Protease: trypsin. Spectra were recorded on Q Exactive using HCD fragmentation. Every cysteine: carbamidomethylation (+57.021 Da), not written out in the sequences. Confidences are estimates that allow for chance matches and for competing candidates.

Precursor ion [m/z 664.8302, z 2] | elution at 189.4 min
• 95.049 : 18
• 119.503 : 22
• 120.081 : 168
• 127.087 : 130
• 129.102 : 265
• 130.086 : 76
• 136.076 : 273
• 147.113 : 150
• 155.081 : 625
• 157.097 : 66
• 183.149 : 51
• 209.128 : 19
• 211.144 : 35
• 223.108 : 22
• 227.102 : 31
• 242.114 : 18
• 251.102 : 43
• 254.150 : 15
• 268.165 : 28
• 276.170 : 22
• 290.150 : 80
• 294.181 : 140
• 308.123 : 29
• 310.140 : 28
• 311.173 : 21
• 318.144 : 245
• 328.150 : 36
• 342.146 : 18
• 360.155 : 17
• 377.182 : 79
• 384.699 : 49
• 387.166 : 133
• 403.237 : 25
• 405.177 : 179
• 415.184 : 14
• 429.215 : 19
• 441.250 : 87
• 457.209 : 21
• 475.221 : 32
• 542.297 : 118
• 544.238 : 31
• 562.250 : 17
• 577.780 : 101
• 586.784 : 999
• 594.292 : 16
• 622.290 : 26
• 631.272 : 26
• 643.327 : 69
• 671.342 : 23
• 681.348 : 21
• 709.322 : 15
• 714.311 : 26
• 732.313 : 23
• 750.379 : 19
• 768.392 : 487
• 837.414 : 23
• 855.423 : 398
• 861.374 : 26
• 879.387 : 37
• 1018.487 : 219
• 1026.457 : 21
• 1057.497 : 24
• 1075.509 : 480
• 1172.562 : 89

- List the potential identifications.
  [Carbamyl]-LPGYSPETFFK
Probability correct: 85%

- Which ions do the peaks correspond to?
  {"147.113": "y1", "294.181": "y2", "441.250": "y3", "542.297": "y4", "671.342": "y5", "768.392": "y6", "384.699": "y6^2", "855.423": "y7", "1018.487": "y8", "1075.509": "y9", "1172.562": "y10", "586.784": "y10^2", "157.097": "b1", "254.150": "b2", "311.173": "b3", "130.086": "y1-NH3", "276.170": "y2-H2O", "750.379": "y6-H2O", "837.414": "y7-H2O", "1057.497": "y9-H2O", "577.780": "y10-H2O^2", "129.102": "a1", "127.087": "int. PG-CO", "155.081": "int. PG", "223.108": "int. YS-CO", "227.102": "int. PE", "251.102": "int. YS", "308.123": "int. GYS", "310.140": "int. PET-H2O", "318.144": "int. PGY", "328.150": "int. PET", "405.177": "int. PGYS", "415.184": "int. SPET", "475.221": "int. PETF", "622.290": "int. PETFF", "631.272": "int. PGYSPE", "120.081": "F immonium", "136.076": "Y immonium"}

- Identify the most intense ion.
  m/z 586.784 is assigned as y10^2, that is, the last 10 residues (PGYSPETFFK), charge 2+.

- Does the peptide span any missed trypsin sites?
  Zero missed sites.

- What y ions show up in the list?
  y1, y2, y3, y4, y5, y6, y7, y8, y9 and y10.